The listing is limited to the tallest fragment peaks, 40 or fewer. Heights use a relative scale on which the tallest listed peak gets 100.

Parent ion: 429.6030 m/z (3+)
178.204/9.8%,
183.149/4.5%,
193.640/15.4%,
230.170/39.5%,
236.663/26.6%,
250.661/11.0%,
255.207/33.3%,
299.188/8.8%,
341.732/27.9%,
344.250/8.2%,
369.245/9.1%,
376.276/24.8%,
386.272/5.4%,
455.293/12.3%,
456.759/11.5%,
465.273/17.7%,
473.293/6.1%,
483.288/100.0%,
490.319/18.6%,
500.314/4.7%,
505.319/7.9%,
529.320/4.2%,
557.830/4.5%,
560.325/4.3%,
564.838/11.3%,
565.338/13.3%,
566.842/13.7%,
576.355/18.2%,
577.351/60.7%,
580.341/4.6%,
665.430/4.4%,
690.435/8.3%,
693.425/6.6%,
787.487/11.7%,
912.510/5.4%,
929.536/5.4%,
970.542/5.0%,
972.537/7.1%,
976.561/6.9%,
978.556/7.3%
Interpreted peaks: 376.28 y1 +K[TMT6plex] | 490.32 y2 +N | 577.35 y3 +S | 690.44 y4 +L | 787.49 y5 +P | 386.27 b1 +[TMT6plex]-R | 193.64 b1++ | 500.31 b2 +N | 250.66 b2++ | 299.19 b3++ +P | 473.29 y2-NH3 | 560.33 y3-NH3 | 483.29 b2-NH3 | 580.34 b3-NH3 | 693.43 b4-NH3 | 230.17 cleaved tag
ID: [TMT6plex]-RNPLSNK[TMT6plex], 99%
Molecular formula: C50[13C]8H101N15[15N]2O15
Monoisotopic mass: 1285.7872 Da
Mass error: -0.0 ppm
Matched intensity: 55%
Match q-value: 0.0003
Stretches of unproven order: none

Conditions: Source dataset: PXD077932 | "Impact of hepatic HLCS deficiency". organism=Mus musculus. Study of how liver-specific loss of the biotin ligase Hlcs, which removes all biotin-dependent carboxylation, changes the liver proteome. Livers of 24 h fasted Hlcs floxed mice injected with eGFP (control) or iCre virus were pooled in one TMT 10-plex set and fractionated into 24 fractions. Sample details: run type: fraction series; material: liver; genotype: Hlcs floxed; time: 24 h fasted; tmt mix: eGFP-injected control and iCre-injected Hlcs liver knockout; fraction: 8. The digestion used trypsin. These are HCD spectra acquired on Orbitrap Fusion Lumos.